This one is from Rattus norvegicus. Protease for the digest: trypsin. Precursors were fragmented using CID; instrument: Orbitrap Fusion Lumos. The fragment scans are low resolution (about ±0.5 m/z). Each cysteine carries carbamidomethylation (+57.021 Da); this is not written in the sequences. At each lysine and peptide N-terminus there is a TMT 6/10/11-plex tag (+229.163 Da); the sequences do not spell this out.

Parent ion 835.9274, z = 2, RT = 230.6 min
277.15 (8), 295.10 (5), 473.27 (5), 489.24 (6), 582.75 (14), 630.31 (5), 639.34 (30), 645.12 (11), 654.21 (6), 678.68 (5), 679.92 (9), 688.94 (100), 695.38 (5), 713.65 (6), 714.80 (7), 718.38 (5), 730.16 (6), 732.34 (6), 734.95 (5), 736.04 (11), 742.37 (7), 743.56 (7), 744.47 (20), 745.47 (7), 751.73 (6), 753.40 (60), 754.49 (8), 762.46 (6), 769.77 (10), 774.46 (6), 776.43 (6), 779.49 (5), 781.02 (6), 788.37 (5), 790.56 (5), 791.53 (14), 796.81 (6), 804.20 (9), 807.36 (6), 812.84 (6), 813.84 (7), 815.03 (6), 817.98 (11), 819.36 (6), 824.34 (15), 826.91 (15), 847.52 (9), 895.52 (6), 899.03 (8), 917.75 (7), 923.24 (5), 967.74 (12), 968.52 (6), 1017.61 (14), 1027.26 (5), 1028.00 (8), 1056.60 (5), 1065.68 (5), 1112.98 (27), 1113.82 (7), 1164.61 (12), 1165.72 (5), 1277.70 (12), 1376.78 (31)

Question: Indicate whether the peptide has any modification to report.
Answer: Yes. Modification list: oxidation on M10.

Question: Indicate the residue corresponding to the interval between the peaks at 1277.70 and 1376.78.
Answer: Observed difference: 99.08. Matching residue: valine (V). Residue mass: 99.07.

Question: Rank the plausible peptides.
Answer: {"VSDTGSAGLM[+15.9949]LVEF": "99%"}

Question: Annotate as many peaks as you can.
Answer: 1376.78 [b12], 824.34 [y7], 826.91 [precursor-H2O++], 1017.61 [b9], 1164.61 [b10], 1277.70 [b11], 847.52 [b7], 277.15 [y2-H2O], 489.24 [y4-H2O], 895.52 [y8], 776.43 [b6], 654.21 [y5], 1165.72 [b10 isotope], 295.10 [y2]